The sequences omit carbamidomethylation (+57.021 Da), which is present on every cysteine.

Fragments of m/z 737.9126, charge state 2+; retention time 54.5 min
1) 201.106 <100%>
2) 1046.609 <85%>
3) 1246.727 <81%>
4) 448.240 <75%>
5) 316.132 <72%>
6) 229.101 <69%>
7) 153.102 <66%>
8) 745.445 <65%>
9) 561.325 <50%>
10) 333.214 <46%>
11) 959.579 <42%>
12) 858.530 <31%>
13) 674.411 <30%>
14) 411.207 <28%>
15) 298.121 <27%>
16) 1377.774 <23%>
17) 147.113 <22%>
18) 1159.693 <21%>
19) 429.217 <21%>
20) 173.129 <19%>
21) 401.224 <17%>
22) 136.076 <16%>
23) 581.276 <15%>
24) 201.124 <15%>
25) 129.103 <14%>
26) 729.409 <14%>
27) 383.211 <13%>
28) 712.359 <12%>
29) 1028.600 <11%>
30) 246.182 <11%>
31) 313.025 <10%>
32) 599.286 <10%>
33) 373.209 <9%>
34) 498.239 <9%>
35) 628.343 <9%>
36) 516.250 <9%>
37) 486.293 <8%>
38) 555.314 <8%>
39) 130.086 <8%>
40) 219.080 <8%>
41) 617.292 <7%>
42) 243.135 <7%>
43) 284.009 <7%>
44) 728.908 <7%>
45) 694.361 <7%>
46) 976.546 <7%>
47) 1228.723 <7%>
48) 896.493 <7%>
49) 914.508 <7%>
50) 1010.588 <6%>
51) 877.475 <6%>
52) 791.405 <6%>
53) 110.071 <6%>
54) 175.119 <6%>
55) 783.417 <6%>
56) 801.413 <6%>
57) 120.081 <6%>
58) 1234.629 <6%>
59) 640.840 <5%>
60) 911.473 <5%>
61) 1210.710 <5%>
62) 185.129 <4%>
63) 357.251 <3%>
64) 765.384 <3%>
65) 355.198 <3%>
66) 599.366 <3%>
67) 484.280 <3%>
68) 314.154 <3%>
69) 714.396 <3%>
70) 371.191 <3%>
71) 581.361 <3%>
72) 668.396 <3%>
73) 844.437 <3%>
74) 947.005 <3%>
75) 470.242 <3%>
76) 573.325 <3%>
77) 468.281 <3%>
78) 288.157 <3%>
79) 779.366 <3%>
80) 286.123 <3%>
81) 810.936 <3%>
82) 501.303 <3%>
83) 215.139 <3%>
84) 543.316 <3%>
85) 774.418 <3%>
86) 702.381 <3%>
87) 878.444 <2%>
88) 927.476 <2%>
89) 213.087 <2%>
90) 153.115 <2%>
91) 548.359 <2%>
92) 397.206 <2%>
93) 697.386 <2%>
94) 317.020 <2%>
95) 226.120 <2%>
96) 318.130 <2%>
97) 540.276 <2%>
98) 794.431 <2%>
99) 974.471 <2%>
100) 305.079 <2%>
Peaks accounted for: 147.113 (y1), 246.182 (y2), 333.214 (y3), 448.240 (y4), 561.325 (y5), 674.411 (y6), 745.445 (y7), 858.530 (y8), 959.579 (y9), 1046.609 (y10), 1159.693 (y11), 1246.727 (y12), 1377.774 (y13), 229.101 (b2), 316.132 (b3), 429.217 (b4), 516.250 (b5), 617.292 (b6), 801.413 (b8), 914.508 (b9), 129.103 (y1-H2O), 130.086 (y1-NH3), 543.316 (y5-H2O), 1028.600 (y10-H2O), 1228.723 (y12-H2O), 298.121 (b3-H2O), 411.207 (b4-H2O), 498.239 (b5-H2O), 599.286 (b6-H2O), 896.493 (b9-H2O), 201.106 (a2), 401.224 (a4), 728.908 (prec-H2O 2+), 173.129 (internal-SL-CO), 185.129 (internal-IA), 201.124 (internal-SL), 215.139 (internal-TI), 219.080 (internal-MS), 288.157 (internal-SLS), 373.209 (internal-STIA)
Candidate peptides:
1. PMSLSTIAILN(deam)SVK, probability 99%
PTMs: deamidation on N11
Theoretical neutral mass: 1473.8113 Da
Mass error: -0.4 ppm
Backbone bonds with an ion: 13 of 13
Source protein: Condensin-2 complex subunit D3 (NCAPD3, P42695)
Taxon: Homo sapiens
Order not fixed by the main ion series: none

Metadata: Taxon: Homo sapiens. Protease for the digest: trypsin. Ions fragmented via HCD.